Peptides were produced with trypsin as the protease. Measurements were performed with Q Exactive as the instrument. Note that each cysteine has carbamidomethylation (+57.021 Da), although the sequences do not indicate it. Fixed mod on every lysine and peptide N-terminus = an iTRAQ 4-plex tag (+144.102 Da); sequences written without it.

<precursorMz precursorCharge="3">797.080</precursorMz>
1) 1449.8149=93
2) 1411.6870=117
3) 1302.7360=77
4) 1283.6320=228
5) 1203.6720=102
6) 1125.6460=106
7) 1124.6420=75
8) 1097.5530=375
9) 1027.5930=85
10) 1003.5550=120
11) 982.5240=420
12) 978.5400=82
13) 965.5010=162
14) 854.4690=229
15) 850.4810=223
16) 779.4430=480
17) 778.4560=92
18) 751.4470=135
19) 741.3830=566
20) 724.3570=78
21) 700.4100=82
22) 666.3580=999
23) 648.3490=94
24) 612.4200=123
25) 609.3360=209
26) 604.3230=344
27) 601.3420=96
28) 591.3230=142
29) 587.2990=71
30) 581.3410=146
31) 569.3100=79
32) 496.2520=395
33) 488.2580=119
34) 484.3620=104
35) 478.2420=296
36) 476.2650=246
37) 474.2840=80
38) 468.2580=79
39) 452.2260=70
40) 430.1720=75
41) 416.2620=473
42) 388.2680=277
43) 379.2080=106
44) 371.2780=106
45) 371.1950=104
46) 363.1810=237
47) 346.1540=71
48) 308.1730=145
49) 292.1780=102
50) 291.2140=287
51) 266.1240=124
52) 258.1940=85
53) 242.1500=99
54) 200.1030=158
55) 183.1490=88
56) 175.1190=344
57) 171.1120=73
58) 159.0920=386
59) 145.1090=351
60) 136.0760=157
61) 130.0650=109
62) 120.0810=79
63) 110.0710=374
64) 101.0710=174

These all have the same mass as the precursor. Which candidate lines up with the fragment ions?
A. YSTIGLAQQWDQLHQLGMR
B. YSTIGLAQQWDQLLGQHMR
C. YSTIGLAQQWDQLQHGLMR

Answer: A, YSTIGLAQQWDQLHQLGMR.

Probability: 0.99
Ions assigned: 101.07 (imm(Q)) | 110.07 (imm(H)) | 136.08 (imm(Y)) | 145.11 (intact tag) | 159.09 (imm(W)) | 171.11 (IG internal) | 175.12 (y1) | 200.10 (AQ internal) | 242.15 (QL internal) | 266.12 (HQ internal) | 308.17 (b1) | 346.15 (y3-NH3) | 363.18 (y3) | 371.20 (y6^2) | 379.21 (QLH internal) | 430.17 (QWD internal) | 468.26 (a3) | 476.27 (y4) | 478.24 (b3-H2O) | 496.25 (b3) | 581.34 (a4) | 587.30 (y5-NH3) | 591.32 (b4-H2O) | 604.32 (y5) | 609.34 (b4) | 648.35 (b5-H2O) | 666.36 (b5) | 724.36 (y6-NH3) | 741.38 (y6) | 751.45 (a6) | 779.44 (b6) | 850.48 (b7) | 854.47 (y7) | 965.50 (y8-NH3) | 978.54 (b8) | 982.52 (y8) | 1097.55 (y9) | 1283.63 (y10) | 1411.69 (y11)